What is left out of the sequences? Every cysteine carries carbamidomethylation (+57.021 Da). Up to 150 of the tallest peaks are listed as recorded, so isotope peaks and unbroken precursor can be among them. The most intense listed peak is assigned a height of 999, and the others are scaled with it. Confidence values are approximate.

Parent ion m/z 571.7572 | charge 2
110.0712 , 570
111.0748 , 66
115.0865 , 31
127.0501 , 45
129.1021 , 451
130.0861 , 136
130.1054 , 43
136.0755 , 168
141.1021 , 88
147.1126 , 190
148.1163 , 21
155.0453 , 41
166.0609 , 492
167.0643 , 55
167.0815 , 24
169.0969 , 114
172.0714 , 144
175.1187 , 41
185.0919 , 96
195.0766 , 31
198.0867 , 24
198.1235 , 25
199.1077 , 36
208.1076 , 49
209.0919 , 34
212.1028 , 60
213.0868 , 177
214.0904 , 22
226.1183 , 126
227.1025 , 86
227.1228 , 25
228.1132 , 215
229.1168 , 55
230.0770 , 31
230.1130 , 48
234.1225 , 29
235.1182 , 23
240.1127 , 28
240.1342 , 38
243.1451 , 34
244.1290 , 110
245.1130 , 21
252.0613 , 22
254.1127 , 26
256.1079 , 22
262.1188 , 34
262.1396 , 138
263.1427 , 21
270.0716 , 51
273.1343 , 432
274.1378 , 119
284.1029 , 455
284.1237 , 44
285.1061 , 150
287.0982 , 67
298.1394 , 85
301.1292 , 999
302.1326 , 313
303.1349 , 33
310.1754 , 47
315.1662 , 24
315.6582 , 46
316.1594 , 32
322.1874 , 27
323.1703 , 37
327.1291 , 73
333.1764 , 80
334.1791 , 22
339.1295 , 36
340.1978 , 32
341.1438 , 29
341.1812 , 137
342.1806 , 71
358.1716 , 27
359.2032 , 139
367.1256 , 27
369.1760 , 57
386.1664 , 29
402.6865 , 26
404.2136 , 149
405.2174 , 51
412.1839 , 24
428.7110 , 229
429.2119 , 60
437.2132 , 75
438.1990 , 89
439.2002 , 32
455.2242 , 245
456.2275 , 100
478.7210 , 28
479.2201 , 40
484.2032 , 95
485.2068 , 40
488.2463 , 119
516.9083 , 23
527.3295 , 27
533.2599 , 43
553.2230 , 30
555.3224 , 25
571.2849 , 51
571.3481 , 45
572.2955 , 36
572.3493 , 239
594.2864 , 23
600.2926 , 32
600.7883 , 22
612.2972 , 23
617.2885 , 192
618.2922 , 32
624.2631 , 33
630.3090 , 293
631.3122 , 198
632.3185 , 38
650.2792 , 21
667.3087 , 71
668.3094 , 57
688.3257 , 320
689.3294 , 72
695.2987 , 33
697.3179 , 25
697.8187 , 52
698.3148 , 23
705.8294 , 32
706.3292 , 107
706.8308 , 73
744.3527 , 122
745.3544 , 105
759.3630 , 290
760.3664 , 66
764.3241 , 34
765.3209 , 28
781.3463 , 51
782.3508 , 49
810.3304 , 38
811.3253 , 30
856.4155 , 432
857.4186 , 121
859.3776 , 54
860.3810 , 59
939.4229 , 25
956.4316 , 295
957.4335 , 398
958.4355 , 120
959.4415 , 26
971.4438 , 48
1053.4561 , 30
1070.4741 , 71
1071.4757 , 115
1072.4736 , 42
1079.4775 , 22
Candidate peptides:
* GNDPAAEEPSR, 99%
Modifications: none
Molecular formula: C45H71N15O20
Theoretical neutral mass: 1141.5000 Da
Error: -0.1 ppm
Intensity explained: 17%
Cleavages seen: 8 of 10
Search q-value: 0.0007
Protein match: Microtubule associated protein 1B (MAP1B, A0A3Q1MTY6)
Organism: Bos taurus
Neutral mass: 1141.500 Da
Order not fixed by the main ion series: G1-N2, P9-S10
Fragment assignments:
  155.0453 b2-NH3
  172.0714 b2
  175.1187 y1
  270.0716 b3-NH3
  287.0982 b3
  359.2032 y3
  367.1256 b4-NH3
  428.7110 y8++
  429.2119 y8++ M+1
  488.2463 y4
  617.2885 y5
  618.2922 y5 M+1
  688.3257 y6
  689.3294 y6 M+1
  759.3630 y7
  760.3664 y7 M+1
  856.4155 y8
  857.4186 y8 M+1
  971.4438 y9

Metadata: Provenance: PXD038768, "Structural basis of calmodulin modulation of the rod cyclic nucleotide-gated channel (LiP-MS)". Sample origin: Bos taurus. The peptides result from digestion with trypsin. Instrument: Orbitrap Exploris 480, HCD.